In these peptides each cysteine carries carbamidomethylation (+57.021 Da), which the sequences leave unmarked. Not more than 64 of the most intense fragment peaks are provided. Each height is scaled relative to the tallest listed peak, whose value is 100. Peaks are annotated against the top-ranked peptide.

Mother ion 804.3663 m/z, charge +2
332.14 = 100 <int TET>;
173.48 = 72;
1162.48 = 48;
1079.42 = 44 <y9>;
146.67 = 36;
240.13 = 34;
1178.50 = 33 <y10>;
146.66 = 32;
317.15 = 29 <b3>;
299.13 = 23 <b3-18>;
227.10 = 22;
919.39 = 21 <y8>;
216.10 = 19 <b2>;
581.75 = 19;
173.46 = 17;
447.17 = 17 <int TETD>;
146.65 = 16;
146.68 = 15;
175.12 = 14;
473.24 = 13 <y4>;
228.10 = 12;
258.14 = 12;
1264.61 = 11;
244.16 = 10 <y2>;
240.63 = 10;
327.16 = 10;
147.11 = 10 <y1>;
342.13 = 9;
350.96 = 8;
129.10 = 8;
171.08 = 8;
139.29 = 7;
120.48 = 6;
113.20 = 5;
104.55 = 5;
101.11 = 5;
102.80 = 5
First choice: TNTLVCTETDDNPK
Conf.: 99%
PTMs: only the fixed ones; Chemical formula: C64H106N18O28S; Precursor mass error: +2.2 ppm; Bonds covered: 8 of 13; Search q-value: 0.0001

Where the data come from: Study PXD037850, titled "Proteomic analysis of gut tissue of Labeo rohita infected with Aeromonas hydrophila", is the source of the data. The sample originates from Labeo rohita. Conditions of this sample: material: intestine tissue; treatment: vehicle (PBS injection); time: 48 hours post infection. Cleaved with trypsin. Fragment spectra were generated by HCD and measured on Orbitrap Fusion.